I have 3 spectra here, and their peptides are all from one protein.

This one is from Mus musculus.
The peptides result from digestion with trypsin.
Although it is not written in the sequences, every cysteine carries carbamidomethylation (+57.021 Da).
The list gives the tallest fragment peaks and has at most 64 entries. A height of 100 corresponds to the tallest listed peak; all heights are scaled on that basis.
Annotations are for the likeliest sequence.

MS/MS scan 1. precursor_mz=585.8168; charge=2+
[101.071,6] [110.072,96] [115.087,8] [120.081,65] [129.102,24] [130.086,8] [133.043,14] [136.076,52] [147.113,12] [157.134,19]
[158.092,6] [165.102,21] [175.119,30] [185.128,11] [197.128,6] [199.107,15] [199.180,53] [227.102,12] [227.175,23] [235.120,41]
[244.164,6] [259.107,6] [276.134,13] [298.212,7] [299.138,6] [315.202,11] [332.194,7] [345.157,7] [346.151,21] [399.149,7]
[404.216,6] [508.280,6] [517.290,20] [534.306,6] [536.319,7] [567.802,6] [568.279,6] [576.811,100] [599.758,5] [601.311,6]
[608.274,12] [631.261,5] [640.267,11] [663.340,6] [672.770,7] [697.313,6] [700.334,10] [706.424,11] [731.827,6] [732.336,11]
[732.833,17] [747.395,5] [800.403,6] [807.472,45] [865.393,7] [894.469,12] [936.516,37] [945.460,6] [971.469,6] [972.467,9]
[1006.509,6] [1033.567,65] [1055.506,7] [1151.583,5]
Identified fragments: 175.119 [y1 +R]; 536.319 [y4 +FTL]; 706.424 [y6 +GL]; 807.472 [y7 +T]; 936.516 [y8 +E]; 1033.567 [y9 +P]; 517.290 [y9^2]; 235.120 [b2 +HP]; 158.092 [y1-NH3]; 508.280 [y9-H2O^2]; 346.151 [b3-H2O]; 576.811 [precursor-H2O^2]; 199.107 [internal PE-CO]; 227.102 [internal PE]; 110.072 [imm(H)]; 120.081 [imm(F)]
Ranked matches:
#1 HPETGLFTLR, probability 0.99

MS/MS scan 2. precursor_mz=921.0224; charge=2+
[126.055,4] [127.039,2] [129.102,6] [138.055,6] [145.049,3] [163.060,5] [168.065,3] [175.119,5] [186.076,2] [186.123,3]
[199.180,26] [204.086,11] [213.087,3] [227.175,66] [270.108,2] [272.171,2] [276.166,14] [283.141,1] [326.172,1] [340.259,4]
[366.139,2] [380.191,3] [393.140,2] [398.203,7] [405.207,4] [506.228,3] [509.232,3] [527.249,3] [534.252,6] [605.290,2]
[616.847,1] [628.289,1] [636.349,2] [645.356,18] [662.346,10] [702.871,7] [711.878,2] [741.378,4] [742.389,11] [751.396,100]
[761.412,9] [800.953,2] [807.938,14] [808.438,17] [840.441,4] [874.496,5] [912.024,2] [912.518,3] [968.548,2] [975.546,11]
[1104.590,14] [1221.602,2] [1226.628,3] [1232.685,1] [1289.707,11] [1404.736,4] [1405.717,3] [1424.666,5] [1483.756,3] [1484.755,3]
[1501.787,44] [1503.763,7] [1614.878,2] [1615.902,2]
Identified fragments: 175.119 [y1 +R]; 276.166 [y2 +T]; 405.207 [y3 +E]; 534.252 [y4 +E]; 662.346 [y5 +K]; 761.412 [y6 +V]; 874.496 [y7 +L]; 975.546 [y8 +T]; 1104.590 [y9 +E]; 1232.685 [y10 +K]; 616.847 [y10^2]; 1289.707 [y11 +G]; 645.356 [y11^2]; 1404.736 [y12 +D]; 702.871 [y12^2]; 1501.787 [y13 +P]; 751.396 [y13^2]; 1614.878 [y14 +I]; 807.938 [y14^2]; 227.175 [b2 +LL]; 340.259 [b3 +I]; 636.349 [y11-H2O^2]; 1484.755 [y13-NH3]; 742.389 [y13-H2O^2]; 199.180 [a2]; 912.024 [precursor-H2O^2]; 186.123 [internal GK]; 213.087 [internal PD]; 270.108 [internal PDG]; 326.172 [internal IPD]; 398.203 [internal PDGK]; 527.249 [internal PDGKE]; 808.438 [y14^2 isotope]; 912.518 [precursor-H2O^2 isotope]
Ranked matches:
#1 LLIPDGKETLVKEETR, probability 0.99

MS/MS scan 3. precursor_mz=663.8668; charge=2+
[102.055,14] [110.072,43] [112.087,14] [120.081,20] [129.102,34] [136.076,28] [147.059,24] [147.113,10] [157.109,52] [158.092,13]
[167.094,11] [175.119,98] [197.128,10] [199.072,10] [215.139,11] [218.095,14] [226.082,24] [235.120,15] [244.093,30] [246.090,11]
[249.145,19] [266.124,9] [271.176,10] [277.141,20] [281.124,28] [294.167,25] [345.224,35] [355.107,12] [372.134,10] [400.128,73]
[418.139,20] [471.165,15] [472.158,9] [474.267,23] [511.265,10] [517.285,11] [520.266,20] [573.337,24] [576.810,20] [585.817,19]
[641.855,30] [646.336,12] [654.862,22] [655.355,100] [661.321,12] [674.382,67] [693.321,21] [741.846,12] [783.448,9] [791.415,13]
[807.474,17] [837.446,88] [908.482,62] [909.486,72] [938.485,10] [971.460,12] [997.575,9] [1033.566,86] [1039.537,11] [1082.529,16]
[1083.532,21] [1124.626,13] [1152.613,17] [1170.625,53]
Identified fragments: 175.119 [y1 +R]; 807.474 [y7]; 1033.566 [y9 +PE]; 517.285 [y9^2]; 1170.625 [y10 +H]; 585.817 [y10^2]; 294.167 [b2 +RH]; 520.266 [b4 +PE]; 791.415 [b7 +TGL]; 938.485 [b8 +F]; 1039.537 [b9 +T]; 1152.613 [b10 +L]; 576.810 [b10^2]; 157.109 [y1-H2O]; 158.092 [y1-NH3]; 271.176 [y2-NH3]; 277.141 [b2-NH3]; 511.265 [b9-H2O^2]; 1124.626 [a10]; 654.862 [precursor-H2O^2]; 655.355 [precursor-NH3^2]; 102.055 [imm(E)]; 110.072 [imm(H)]; 112.087 [imm(R-NH3)]; 120.081 [imm(F)]
Ranked matches:
#1 RHPETGLFTLR, probability 0.99

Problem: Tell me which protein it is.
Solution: Advanced glycosylation end product-specific receptor (Ager, Q62151).

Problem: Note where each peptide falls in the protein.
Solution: LLIPDGKETLVKEETR (162-177), RHPETGLFTLR (178-188), HPETGLFTLR (179-188).

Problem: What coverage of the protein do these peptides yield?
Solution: Residue count: 27 covered of 402 total (7%).